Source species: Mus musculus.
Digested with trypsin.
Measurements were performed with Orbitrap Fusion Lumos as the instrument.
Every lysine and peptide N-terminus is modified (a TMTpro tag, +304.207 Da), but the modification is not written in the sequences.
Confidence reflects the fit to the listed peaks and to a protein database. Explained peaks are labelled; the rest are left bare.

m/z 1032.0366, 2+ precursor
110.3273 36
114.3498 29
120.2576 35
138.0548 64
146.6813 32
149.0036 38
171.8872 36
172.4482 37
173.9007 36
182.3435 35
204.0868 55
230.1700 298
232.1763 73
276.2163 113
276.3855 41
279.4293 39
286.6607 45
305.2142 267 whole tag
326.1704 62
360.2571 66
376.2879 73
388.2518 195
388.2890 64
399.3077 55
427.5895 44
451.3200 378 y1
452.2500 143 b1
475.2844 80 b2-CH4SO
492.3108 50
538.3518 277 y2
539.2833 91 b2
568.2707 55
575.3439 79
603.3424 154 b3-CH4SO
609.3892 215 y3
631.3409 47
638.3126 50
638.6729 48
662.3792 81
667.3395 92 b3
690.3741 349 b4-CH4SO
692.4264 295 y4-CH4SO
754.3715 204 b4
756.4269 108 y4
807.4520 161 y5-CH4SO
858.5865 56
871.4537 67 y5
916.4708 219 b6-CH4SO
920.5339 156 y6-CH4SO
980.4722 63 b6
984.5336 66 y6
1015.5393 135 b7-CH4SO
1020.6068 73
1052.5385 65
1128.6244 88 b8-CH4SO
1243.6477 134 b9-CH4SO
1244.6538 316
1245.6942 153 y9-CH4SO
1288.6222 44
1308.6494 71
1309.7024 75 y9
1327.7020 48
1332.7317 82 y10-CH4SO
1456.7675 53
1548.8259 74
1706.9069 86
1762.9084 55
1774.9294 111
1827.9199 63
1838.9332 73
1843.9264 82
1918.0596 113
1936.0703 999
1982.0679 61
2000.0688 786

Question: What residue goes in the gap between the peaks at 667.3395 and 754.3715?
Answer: gap=87.0320; residue=serine (S); residue mass=87.0320

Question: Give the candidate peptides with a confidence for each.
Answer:
1. M[Oxidation]SQSPEVLDM[Oxidation]ASK	almost certain, 99%

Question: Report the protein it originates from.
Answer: Laminin subunit alpha-3 (Lama3, Q61789), residues 2900 to 2912.